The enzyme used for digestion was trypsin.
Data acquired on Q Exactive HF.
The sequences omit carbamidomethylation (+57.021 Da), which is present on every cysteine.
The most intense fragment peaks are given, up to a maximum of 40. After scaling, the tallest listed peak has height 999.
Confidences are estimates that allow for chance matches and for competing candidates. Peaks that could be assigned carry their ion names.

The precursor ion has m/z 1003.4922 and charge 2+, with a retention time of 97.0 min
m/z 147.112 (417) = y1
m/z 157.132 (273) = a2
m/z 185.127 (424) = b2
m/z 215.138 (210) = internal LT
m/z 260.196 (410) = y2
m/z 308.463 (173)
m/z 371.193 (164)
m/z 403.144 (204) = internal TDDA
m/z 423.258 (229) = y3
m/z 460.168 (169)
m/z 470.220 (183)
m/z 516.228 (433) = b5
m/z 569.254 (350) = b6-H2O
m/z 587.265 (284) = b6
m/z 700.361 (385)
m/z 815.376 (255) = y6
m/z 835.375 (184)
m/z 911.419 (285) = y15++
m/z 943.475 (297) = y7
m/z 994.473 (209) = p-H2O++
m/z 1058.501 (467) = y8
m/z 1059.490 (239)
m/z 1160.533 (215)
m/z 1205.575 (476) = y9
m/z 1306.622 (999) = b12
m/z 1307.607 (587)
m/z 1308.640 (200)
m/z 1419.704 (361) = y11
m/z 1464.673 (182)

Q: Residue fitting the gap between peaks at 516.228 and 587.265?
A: It works out to 71.037, which fits alanine (A) (residue mass 71.037).

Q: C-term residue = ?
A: Lysine, written K.

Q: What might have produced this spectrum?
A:
  ALTDDALTFDKDNYYIK | very strong

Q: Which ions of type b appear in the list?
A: b2, b5, b6 and b12.

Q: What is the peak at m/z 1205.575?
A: Ion y9 is the peak at m/z 1205.575: the last 9 residues (FDKDNYYIK), charge 1+.